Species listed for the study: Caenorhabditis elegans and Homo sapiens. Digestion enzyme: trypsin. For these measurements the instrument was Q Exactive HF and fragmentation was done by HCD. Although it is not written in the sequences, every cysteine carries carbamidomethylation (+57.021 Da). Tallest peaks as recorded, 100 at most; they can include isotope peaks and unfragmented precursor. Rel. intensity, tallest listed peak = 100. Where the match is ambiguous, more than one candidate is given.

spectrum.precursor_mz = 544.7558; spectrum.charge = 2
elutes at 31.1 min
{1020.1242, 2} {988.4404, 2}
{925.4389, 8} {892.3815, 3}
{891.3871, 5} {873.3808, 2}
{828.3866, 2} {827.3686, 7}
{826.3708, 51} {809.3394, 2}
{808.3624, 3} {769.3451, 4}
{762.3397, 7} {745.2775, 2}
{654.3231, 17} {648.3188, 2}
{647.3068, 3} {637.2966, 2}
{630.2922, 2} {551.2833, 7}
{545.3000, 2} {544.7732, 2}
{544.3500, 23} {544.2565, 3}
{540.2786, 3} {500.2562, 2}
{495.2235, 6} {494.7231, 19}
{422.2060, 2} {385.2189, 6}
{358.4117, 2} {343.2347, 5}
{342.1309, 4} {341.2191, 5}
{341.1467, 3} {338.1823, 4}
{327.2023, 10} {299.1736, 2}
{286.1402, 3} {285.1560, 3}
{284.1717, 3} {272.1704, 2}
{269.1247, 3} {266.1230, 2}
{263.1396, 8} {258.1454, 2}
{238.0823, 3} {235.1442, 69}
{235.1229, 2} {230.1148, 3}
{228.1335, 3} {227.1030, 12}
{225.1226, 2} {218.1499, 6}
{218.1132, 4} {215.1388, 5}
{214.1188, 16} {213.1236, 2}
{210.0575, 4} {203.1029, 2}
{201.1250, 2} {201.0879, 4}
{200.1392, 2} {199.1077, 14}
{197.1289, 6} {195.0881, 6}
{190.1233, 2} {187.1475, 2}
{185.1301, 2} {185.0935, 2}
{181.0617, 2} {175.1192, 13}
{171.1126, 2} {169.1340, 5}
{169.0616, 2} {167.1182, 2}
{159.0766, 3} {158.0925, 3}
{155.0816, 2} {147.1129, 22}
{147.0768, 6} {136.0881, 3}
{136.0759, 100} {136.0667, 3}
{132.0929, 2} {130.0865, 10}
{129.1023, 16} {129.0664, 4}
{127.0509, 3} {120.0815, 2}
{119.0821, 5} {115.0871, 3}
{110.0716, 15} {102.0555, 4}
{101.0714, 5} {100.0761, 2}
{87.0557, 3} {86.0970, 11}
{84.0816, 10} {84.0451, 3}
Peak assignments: y1 +R 175.12; y2 +Y 338.18; y4 +TT 540.28; y5 +N 654.32; y6 +D 769.35; y7 +G 826.37; y8 +V 925.44; b2 +YV 263.14; y1-NH3 158.09; y3-NH3 422.21; y5-NH3 637.30; y7-H2O 808.36; y7-NH3 809.34; a2 235.14; int. TT-H2O 185.09; int. TT 203.10; immonium N 87.06; immonium Y 136.08; y7 isotope 827.37
Putative peptide: YVGDNTTYR
Probability: 0.99
Modifications: none
Precursor error: +3.3 ppm
Explained intensity: 43%
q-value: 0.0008
Neutral mass: 1087.497 Da
Stretches of unproven order: none